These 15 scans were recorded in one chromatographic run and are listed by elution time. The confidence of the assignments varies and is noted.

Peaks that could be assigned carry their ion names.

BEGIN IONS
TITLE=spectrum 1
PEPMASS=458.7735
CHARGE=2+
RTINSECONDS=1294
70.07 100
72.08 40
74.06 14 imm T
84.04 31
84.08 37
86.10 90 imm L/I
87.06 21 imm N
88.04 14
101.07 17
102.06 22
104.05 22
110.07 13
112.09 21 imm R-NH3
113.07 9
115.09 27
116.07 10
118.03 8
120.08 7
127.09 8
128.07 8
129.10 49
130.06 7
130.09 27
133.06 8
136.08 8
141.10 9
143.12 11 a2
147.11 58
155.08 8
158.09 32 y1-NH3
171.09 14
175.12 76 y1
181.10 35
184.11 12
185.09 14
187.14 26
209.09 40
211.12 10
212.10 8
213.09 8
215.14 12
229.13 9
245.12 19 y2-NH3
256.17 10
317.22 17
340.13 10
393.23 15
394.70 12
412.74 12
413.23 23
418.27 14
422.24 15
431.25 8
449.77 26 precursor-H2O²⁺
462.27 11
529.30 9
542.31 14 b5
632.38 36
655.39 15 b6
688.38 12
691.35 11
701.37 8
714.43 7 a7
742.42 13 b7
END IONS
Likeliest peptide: LGNRTLSR
ID confidence: 0.80

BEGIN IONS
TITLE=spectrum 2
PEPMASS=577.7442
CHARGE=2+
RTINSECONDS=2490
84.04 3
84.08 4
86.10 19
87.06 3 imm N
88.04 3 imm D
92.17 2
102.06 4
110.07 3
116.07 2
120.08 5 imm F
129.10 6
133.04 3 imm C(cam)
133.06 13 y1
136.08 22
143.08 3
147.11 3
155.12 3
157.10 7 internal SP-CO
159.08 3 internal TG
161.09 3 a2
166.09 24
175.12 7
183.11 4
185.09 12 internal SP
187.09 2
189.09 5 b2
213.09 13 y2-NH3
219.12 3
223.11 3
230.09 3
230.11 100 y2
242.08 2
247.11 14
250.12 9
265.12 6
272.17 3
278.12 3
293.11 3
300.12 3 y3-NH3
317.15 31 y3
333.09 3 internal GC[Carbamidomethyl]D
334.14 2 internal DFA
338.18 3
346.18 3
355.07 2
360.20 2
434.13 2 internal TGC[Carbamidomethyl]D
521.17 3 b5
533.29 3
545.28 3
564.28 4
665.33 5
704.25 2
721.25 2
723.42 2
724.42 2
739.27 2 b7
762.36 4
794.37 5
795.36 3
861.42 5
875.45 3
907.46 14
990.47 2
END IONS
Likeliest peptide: STGC[Carbamidomethyl]DFAVSPN
ID confidence: 0.99
Calculated monoisotopic mass: 1153.4710 Da | Intensity explained: 49% | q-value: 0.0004 | From protein: Succinyl-CoA:3-ketoacid coenzyme A transferase 1, mitochondrial (Oxct1, Q9D0K2) | Taxon: Mus musculus

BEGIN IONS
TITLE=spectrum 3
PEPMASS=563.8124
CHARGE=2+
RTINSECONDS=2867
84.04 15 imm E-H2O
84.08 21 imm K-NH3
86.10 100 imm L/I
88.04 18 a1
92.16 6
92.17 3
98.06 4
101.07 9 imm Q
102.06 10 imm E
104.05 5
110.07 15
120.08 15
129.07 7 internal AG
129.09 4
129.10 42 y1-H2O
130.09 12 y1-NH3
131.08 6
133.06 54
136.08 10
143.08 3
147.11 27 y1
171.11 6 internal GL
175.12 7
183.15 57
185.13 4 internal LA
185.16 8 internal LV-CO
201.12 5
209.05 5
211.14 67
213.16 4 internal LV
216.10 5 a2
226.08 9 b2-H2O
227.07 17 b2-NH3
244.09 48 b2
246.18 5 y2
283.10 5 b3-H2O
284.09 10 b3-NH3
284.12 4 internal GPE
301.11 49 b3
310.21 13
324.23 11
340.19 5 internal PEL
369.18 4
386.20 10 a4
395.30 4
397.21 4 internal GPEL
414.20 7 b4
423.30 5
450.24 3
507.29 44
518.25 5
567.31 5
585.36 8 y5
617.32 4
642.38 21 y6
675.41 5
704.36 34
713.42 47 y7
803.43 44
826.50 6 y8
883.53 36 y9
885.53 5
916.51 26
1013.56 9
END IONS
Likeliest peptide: N[Deamidated]QGLAGPELVK
ID confidence: 0.75
Close rivals: NQ[Deamidated]GLAGPELVK (0.25)
From protein: Microtubule-associated protein 6 (Map6, Q7TSJ2) | Taxon: Mus musculus

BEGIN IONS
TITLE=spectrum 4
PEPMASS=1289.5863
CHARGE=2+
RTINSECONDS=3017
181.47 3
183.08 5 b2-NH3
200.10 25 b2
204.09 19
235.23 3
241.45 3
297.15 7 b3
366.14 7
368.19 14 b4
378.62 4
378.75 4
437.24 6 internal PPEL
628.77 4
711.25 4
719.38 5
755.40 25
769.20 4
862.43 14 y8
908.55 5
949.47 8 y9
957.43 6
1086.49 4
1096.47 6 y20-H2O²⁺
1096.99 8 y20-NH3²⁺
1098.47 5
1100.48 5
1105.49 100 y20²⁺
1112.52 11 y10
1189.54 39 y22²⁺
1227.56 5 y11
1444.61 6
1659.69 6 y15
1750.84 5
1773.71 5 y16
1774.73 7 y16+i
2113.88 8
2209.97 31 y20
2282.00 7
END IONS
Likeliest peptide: AQPAPPELNSESEDYSPSSSETVR via the M+1 peak
ID confidence: 0.90
Calculated monoisotopic mass: 2576.1514 Da | Intensity explained: 68% | From protein: Serine/threonine-protein kinase DCLK1 (Dclk1, Q9JLM8) | Taxon: Mus musculus

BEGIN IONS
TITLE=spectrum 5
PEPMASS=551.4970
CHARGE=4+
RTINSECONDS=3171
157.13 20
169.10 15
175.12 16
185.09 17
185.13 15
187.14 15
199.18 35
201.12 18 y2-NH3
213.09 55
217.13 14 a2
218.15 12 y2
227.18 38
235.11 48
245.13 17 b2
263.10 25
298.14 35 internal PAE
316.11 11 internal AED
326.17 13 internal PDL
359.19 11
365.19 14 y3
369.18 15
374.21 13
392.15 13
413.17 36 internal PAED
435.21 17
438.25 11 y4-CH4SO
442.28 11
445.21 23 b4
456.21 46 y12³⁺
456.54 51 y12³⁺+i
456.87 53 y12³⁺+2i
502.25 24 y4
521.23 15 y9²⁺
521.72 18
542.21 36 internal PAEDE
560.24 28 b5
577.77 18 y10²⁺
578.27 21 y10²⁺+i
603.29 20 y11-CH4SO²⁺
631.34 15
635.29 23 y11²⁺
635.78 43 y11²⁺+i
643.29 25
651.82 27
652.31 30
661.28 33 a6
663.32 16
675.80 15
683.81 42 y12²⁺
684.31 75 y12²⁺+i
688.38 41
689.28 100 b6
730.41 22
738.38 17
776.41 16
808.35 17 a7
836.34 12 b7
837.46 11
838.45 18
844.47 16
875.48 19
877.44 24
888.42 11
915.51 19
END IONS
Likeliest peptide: FPAEDEFPDLSSHNNHM[Oxidation]AK via the M+1 peak
ID confidence: 0.55
Close rivals: FPAEDEFPDLSSHNN[Deamidated]HM[Oxidation]AK (0.20); FPAEDEFPDLSSHN[Deamidated]NHM[Oxidation]AK (0.15)
From protein: Creatine kinase B-type (Ckb, Q04447) | Taxon: Mus musculus

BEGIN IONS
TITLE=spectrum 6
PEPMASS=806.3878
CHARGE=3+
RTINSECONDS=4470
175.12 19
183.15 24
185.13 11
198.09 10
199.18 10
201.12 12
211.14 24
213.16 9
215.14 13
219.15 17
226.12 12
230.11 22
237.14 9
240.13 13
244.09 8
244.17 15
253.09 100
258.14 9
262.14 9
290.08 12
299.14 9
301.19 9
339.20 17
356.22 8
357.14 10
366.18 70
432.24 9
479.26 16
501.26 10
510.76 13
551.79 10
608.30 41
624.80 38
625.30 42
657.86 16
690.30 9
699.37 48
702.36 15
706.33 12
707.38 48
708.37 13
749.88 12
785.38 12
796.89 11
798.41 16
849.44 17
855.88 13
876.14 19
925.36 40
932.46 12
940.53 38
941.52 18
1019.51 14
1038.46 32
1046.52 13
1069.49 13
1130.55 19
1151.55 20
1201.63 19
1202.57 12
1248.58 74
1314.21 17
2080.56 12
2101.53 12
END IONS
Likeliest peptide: no confident match

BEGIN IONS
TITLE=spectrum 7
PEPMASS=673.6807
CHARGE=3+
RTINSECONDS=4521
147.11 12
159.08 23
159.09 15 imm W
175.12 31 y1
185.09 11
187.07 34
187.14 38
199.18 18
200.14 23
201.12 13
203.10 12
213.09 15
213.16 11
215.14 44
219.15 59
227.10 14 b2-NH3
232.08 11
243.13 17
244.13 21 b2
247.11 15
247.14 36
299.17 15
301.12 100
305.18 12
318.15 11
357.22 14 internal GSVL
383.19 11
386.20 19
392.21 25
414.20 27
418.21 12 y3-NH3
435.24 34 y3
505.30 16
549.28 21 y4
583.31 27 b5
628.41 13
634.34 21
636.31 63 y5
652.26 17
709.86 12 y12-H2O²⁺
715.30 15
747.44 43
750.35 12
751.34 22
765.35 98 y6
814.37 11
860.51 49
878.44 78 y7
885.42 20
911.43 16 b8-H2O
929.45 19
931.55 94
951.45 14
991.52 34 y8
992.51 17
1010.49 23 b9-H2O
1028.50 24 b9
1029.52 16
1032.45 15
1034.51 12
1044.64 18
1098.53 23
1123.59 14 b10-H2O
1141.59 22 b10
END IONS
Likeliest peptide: KDPELW[Oxidation]GSVLLESNPYR
ID confidence: 0.70

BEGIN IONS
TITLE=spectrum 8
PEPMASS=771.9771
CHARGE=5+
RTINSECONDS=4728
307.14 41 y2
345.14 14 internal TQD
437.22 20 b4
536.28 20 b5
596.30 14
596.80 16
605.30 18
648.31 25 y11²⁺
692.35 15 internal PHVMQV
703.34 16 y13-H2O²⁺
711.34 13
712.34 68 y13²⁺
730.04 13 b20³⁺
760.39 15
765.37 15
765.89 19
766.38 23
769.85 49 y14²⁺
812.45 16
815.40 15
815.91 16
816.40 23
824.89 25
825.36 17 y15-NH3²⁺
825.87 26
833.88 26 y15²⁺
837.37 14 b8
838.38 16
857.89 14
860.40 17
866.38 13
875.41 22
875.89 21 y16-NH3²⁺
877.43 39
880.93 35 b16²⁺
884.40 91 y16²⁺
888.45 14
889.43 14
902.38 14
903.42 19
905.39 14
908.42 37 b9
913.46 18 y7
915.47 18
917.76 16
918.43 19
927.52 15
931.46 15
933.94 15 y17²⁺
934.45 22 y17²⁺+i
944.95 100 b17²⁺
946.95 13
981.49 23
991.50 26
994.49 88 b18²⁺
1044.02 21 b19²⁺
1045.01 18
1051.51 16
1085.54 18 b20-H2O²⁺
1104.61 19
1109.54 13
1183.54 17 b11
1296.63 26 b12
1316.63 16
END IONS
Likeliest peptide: AVEHVDEGAFQLPHVMQVVTQDGAGTSHTTYLQC[Carbamidomethyl]K via the M+2 peak
ID confidence: 0.99
Calculated monoisotopic mass: 3852.8200 Da | Intensity explained: 56% | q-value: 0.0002 | From protein: RasGAP-activating-like protein 1 (Rasal1, Q9Z268) | Taxon: Mus musculus

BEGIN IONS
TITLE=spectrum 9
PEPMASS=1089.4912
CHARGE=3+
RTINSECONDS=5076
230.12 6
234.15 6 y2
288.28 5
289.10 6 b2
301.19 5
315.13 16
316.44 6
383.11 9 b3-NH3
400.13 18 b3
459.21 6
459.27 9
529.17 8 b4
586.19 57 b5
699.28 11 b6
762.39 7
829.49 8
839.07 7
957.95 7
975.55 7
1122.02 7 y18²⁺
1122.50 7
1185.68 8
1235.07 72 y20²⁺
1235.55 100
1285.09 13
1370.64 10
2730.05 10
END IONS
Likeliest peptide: C[Carbamidomethyl]QQ[Ammonia-loss]EGLVPEGSADEERDHWQQFYFLSK
ID confidence: 0.35

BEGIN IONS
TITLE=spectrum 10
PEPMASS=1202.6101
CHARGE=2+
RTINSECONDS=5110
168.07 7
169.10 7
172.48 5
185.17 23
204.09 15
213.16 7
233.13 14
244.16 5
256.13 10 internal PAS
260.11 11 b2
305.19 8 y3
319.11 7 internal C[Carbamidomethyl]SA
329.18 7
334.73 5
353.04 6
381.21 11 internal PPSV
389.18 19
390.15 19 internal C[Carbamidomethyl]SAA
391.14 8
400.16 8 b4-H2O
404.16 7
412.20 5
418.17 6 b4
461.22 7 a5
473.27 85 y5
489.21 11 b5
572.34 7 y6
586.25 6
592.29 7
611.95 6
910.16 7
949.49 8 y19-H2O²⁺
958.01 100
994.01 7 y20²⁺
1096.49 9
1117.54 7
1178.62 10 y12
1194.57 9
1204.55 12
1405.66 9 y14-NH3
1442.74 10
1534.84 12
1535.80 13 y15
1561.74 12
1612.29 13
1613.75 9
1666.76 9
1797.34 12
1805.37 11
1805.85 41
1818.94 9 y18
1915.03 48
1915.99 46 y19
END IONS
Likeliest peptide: VC[Carbamidomethyl]SAAPPSVLN[Deamidated]ETGFSLTVPASAK
ID confidence: 0.80

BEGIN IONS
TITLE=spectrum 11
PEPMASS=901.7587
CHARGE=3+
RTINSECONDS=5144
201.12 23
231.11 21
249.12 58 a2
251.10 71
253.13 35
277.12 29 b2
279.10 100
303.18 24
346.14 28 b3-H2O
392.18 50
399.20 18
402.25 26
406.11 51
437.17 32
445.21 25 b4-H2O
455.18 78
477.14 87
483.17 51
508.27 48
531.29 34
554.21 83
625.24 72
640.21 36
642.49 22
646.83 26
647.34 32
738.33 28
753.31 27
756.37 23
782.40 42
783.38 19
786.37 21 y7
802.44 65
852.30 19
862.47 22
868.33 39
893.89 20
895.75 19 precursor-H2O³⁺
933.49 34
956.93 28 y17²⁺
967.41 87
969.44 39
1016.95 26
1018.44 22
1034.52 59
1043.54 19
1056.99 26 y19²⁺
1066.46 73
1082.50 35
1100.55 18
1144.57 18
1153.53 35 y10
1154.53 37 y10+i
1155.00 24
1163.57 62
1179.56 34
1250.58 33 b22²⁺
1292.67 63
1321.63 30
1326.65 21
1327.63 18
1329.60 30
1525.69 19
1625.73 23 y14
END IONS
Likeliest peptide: EFSVQSLTSVVN[Deamidated]EEGFYETQSHGK
ID confidence: 0.80

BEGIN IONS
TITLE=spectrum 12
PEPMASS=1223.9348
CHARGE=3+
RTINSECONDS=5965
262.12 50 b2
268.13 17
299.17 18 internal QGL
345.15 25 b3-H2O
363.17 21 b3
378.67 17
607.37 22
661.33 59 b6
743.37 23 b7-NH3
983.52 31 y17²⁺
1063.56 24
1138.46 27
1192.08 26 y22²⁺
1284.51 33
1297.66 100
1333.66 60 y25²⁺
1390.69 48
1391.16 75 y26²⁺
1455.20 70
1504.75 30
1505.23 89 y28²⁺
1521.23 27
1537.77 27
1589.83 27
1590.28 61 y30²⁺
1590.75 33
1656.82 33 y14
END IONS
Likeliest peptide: NFTQGLVEDAPDGSDASPLVHQAEVAQQ[Deamidated]EFLEVK
ID confidence: 0.30
Close rivals: NFTQGLVEDAPDGSDASPLVHQ[Deamidated]AEVAQQEFLEVK (0.30); NFTQGLVEDAPDGSDASPLVHQAEVAQ[Deamidated]QEFLEVK (0.25)
From protein: Microtubule-actin cross-linking factor 1, isoforms 1/2/3/4 (Macf1, Q9QXZ0) | Taxon: Mus musculus

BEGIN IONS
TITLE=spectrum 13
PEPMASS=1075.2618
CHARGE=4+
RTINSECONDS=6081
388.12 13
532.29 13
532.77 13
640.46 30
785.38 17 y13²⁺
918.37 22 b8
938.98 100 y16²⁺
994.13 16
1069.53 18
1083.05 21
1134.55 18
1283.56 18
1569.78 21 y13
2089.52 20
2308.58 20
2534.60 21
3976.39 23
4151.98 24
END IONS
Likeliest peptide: EMDSC[Carbamidomethyl]PVVGEFPSQNDINLSEAPPLPQPEVIHNMTEFK via the M+2 peak
ID confidence: 0.40
Close rivals: EMDSC[Carbamidomethyl]PVVGEFPSQN[Deamidated]DINLSEAPPLPQPEVIHNMTEFK via the M+1 peak (0.10); EMDSC[Carbamidomethyl]PVVGEFPSQNDIN[Deamidated]LSEAPPLPQPEVIHNMTEFK via the M+1 peak (0.05)

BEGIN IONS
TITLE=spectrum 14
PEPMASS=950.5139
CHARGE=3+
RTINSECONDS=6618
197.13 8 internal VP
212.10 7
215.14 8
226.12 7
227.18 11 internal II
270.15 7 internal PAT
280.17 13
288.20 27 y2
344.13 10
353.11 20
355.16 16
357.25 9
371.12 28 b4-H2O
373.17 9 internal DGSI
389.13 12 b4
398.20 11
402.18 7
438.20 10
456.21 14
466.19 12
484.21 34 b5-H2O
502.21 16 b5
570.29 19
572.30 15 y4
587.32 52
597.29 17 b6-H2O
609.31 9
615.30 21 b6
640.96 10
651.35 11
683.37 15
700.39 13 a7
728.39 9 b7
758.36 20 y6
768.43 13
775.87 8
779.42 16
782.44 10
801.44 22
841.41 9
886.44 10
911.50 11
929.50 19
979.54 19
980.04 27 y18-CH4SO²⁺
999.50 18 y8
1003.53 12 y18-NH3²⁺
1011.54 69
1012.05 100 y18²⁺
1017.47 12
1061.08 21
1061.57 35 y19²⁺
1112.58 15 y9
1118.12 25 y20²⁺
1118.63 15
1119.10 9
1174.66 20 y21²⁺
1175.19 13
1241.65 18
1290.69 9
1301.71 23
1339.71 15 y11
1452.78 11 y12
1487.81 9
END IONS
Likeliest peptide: EDGSIIIVPATQ[Deamidated]TAIVQLLQGEHM[Oxidation]LR
ID confidence: 0.65
Close rivals: EDGSIIIVPATQ[Deamidated]TAIVQLLQGEH[Oxidation]MLR (0.05)

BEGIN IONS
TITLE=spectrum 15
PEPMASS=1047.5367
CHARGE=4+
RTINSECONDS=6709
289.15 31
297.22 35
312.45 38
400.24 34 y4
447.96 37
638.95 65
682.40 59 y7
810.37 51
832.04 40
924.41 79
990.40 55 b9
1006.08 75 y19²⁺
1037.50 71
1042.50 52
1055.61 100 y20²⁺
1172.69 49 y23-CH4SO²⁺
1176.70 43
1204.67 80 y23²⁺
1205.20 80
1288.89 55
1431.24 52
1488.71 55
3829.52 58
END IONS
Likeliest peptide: TPELGDDDFLGGAEC[Carbamidomethyl]SLGQIVSSQTLTLPLM[Oxidation]LKPGKPAGR via the M+2 peak
ID confidence: 0.45
Close rivals: TPELGDDDFLGGAEC[Carbamidomethyl]SLGQ[Deamidated]IVSSQTLTLPLM[Oxidation]LKPGKPAGR via the M+1 peak (0.10)

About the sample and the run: The origin of the sample is Mus musculus. The study tests a simple gas-curtain device (NanoBlow) that keeps contaminant ions out of the mass spectrometer inlet during nanoLC-MS. A mouse brain tryptic digest was injected repeatedly at two peptide loads to follow contaminant build-up and peptide identifications over many injections. Sample conditions: material: brain tryptic digest; dose: 100 ng peptide injected. The protease used was trypsin. Tandem mass spectra were obtained on Q Exactive by means of HCD fragmentation.